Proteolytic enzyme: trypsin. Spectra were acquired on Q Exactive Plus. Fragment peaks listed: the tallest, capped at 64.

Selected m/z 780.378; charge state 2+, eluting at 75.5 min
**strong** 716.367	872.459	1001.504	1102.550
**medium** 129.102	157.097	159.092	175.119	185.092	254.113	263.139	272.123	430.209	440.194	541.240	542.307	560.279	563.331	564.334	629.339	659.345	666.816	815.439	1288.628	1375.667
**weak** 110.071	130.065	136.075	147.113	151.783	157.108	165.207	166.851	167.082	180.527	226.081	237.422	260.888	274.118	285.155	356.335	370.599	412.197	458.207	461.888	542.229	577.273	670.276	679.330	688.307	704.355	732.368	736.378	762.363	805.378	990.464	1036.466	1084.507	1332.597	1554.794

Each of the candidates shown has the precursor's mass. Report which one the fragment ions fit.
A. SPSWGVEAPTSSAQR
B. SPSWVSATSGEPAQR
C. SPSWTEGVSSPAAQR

The answer is C, SPSWTEGVSSPAAQR. Matched b and y ion counts: 7 for A, 7 for B and 13 for C.

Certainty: very strong, 99%
Peak identities: 157.097 is a2 | 157.108 is y1-H2O | 159.092 is imm W | 167.082 is b2-H2O | 175.119 is y1 | 185.092 is b2 | 254.113 is b3-H2O | 272.123 is b3 | 274.118 is internal-SW | 430.209 is a4 | 440.194 is b4-H2O | 458.207 is b4 | 541.240 is b5-H2O | 542.307 is y5 | 629.339 is y6 | 670.276 is b6-H2O | 679.330 is y13-H2O 2+ | 716.367 is y7 | 815.439 is y8 | 872.459 is y9 | 1001.504 is y10 | 1102.550 is y11 | 1288.628 is y12 | 1375.667 is y13